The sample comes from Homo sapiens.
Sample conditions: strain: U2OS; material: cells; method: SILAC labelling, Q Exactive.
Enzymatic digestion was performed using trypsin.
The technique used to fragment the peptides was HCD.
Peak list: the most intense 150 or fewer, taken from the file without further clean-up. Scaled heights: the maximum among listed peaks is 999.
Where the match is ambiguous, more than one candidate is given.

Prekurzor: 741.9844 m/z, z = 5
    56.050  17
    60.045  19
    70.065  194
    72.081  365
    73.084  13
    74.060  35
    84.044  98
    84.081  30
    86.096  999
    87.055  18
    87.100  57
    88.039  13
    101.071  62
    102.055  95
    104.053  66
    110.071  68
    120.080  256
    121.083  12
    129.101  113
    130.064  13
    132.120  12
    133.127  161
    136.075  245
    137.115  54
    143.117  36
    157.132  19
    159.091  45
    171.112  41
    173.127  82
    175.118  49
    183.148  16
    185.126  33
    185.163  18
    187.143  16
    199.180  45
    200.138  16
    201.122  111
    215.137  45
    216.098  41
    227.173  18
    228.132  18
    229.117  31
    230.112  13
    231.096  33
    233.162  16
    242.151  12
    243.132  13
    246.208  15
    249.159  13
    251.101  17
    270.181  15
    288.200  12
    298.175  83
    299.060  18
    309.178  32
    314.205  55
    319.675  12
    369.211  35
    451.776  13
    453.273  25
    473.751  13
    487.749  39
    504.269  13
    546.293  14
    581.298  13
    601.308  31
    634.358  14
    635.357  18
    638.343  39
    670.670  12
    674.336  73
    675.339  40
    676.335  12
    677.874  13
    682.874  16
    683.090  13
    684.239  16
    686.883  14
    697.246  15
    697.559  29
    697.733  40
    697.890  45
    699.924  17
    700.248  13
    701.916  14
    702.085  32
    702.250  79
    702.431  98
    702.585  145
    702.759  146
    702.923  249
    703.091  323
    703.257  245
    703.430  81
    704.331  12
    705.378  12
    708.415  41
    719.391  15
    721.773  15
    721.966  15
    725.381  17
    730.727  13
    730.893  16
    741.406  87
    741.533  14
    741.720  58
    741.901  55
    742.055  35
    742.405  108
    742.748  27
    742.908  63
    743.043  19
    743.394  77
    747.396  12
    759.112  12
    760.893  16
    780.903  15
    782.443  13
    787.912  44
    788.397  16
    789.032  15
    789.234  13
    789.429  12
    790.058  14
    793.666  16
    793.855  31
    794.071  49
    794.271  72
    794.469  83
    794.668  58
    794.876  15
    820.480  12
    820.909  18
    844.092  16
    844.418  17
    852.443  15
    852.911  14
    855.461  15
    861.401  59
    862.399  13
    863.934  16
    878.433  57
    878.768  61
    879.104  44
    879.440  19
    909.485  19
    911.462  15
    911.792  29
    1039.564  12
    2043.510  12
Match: LREFEEGLVSQYKFYLENLEQMVKDWKQR (prob. 0.90)
Modified residues: none | Error: +5.3 ppm | Matched intensity: 39% | Protein's organism: Homo sapiens | Neutral mass: 3704.886 Da | Stretches of unproven order: L1-F4, E5-G7, S10-F14, Y15-L16, E20-D25, W26-Q28
Interpreted peaks: 60.045 [imm. S], 72.081 [imm. V], 73.084 [imm. V 13C], 84.044 [imm. E-H2O], 84.081 [imm. K-NH3], 86.096 [imm. L/I], 87.055 [imm. N], 87.100 [imm. L/I 13C], 88.039 [imm. D], 101.071 [imm. Q], 102.055 [imm. E], 104.053 [imm. M], 120.080 [imm. F], 121.083 [imm. F 13C], 136.075 [imm. Y], 159.091 [imm. W], 175.118 [y1+], 270.181 [internal GLV], 309.178 [y4++], 487.749 [b8++], 546.293 [b4+], 601.308 [y9-NH3++], 674.336 [y10++], 730.893 [y11++], 787.912 [y12++], 852.443 [y13++], 861.401 [b7+], 862.399 [b7+ 13C], 863.934 [b14++], 878.433 [y20+++], 878.768 [y20+++ 13C], 879.104 [y20+++ 13C2], 879.440 [y20+++ 13C3], 911.462 [y21+++], 911.792 [y21+++ 13C]